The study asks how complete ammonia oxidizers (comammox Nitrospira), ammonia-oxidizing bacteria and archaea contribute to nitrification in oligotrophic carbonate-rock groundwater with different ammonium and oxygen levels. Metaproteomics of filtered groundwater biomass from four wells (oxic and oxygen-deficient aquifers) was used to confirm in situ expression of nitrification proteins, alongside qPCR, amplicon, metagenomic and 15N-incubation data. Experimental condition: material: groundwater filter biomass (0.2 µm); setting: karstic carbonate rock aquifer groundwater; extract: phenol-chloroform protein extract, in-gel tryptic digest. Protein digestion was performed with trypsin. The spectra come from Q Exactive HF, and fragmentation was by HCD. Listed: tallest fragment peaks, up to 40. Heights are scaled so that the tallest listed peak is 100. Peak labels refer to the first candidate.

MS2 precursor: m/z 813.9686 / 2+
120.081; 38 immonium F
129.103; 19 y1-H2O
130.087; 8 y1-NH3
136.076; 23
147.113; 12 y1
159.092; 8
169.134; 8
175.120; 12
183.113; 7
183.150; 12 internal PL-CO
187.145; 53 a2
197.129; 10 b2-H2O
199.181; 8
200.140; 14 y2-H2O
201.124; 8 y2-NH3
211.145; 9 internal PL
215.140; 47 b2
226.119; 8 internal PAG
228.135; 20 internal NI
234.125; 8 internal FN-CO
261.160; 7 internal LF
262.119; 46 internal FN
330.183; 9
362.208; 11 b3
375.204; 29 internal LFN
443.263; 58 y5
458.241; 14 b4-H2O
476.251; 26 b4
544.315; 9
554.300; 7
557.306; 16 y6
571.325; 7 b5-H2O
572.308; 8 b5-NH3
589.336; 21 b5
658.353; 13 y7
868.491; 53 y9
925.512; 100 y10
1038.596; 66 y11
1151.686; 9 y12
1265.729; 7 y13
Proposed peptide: TLFNILGPLTNPAGAK - very strong
Modifications: none
Error: +5.3 ppm
Observed mass: 1625.923 Da